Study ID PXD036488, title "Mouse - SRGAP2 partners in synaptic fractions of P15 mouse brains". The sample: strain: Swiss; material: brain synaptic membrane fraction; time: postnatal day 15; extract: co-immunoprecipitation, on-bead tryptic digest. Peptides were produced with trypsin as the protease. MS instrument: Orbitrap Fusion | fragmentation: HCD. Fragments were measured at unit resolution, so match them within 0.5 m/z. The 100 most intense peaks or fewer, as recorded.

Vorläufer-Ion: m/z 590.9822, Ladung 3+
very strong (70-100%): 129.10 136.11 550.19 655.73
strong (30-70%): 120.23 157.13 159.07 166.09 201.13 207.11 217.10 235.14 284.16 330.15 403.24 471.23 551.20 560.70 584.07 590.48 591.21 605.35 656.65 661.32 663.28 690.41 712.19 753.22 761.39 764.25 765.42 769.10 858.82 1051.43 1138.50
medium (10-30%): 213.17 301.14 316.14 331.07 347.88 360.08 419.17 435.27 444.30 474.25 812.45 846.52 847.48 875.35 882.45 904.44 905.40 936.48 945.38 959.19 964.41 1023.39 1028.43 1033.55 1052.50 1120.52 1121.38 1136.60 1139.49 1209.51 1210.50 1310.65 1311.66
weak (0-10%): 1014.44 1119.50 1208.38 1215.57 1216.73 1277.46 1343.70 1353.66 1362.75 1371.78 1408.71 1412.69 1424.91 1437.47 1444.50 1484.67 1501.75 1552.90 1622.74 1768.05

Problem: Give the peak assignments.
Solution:
* 403.24 = y3+
* 663.28 = y5+
* 764.25 = y6+
* 964.41 = y8+
* 1051.43 = y9+
* 1138.50 = y10+
* 1209.51 = y11+
* 605.35 = y11++
* 1310.65 = y12+
* 655.73 = y12++
* 712.19 = y13++
* 769.10 = y14++
* 812.45 = y15++
* 235.14 = b2+
* 129.10 = y1-H2O+
* 1033.55 = y9-H2O+
* 1120.52 = y10-H2O+
* 217.10 = b2-H2O+
* 330.15 = b3-H2O+
* 207.11 = a2+
* 474.25 = y8-NH3++ or y8-H2O++
* 120.23 = imm F
* 1052.50 = y9+ M+1
* 1139.49 = y10+ M+1
* 1210.50 = y11+ M+1
* 1311.66 = y12+ M+1

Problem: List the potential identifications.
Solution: FSLLTASSSITEMKQK (confidence 0.99)

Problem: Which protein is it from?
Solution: Brefeldin A-inhibited guanine nucleotide-exchange protein 2 (Arfgef2, A2A5R2), residues 958 to 973.

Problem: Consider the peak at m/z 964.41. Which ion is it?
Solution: m/z 964.41, ion y8+, the last 8 residues (SITEMKQK), charge 1+.